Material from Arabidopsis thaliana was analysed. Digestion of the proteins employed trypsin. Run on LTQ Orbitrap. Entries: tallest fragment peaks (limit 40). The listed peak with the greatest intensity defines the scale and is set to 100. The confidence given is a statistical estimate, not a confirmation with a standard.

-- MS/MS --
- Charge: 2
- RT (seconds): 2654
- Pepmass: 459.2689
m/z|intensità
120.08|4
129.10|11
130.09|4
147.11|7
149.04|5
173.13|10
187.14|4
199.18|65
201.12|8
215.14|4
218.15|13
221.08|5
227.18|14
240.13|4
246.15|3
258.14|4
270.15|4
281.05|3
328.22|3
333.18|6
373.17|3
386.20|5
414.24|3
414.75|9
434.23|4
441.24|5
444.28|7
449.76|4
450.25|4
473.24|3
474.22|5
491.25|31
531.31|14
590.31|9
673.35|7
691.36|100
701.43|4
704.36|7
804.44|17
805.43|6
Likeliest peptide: IITVGTDAK (firm)
Mods: none
Formula: C40H72N10O14
Error: +0.3 ppm
Intensity explained: 76%
Backbone bonds with an ion: 8 of 8
Neutral mass: 916.523 Da
Fragment assignments: y1-H2O 129.10, y1-NH3 130.09, y1 147.11, internal IT-CO 187.14, a2 199.18, y2-NH3 201.12, internal IT 215.14, y2 218.15, b2 227.18, internal TVG-H2O 240.13, internal TVG 258.14, b3 328.22, y3 333.18, internal VGTD 373.17, y4 434.23, y5-H2O 473.24, y5-NH3 474.22, y5 491.25, y6 590.31, y7-H2O 673.35, y7 691.36, y8 804.44